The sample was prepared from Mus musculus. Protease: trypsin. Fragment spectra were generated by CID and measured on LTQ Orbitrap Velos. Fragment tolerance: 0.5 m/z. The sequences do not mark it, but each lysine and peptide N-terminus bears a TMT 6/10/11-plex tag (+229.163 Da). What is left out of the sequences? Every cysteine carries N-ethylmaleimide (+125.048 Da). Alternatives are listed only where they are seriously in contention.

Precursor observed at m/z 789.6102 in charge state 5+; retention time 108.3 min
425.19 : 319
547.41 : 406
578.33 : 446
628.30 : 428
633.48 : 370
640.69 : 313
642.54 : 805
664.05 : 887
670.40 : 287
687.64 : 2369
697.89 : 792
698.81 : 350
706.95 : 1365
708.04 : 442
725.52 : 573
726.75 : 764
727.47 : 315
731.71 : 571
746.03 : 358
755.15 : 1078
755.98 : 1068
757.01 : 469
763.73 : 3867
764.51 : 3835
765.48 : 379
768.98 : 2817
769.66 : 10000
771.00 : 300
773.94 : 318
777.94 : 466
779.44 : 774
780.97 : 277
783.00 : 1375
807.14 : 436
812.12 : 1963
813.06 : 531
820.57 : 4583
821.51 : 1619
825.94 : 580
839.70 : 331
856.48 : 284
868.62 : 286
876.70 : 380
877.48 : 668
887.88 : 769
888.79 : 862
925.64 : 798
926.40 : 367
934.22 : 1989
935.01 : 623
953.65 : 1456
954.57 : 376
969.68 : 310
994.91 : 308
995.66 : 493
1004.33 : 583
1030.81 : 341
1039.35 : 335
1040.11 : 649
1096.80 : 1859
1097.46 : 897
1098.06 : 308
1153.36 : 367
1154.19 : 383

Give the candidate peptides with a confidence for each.
IELTLTELHDGLPDETANLLNEQNCVSHNK
Reliability: very strong

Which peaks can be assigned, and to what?
y8++ at 642.54 | y9++ at 706.95 | y10++ at 763.73 | b12++ at 783.00 | y11++ at 820.57 | y13++ at 934.22 | b15++ at 953.65 | b18++ at 1096.80

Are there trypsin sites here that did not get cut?
No missed cleavages.

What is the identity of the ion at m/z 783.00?
m/z 783.00 is identified as b12++, representing the first 12 residues (IELTLTELHDGL), charge 2+.

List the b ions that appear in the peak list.
b12, b15 and b18.

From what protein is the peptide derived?
Metal transporter CNNM2 (Cnnm2, Q3TWN3), residues 835 to 864.